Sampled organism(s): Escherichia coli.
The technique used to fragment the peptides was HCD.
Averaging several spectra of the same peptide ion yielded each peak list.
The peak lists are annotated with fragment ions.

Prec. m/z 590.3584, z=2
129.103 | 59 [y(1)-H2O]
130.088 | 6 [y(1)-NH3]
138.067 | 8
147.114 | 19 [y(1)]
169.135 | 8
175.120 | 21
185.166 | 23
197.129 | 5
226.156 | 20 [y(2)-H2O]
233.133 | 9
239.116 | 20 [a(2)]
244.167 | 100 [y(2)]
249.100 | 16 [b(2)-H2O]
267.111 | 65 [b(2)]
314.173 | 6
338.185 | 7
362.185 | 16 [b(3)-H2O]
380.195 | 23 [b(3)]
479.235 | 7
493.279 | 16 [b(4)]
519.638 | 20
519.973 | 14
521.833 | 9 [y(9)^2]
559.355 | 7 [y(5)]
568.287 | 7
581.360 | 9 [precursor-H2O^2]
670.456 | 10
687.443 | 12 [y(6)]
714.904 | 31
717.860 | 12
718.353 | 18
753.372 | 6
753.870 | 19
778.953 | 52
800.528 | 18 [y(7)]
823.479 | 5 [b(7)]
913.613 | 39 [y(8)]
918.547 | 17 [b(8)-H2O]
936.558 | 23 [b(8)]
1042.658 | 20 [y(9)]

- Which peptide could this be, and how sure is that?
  {"HEIIKTTLPK": "almost certain, 99%"}

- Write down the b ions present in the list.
  b2, b3, b4, b7 and b8.

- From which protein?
  Large ribosomal subunit protein bL17 (rplQ, P0AG44), residues 31 to 40.

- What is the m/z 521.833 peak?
  That's y(9)^2 at m/z 521.833, in other words the last 9 residues (EIIKTTLPK), charge 2+.

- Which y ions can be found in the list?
  y1, y2, y5, y6, y7, y8 and y9.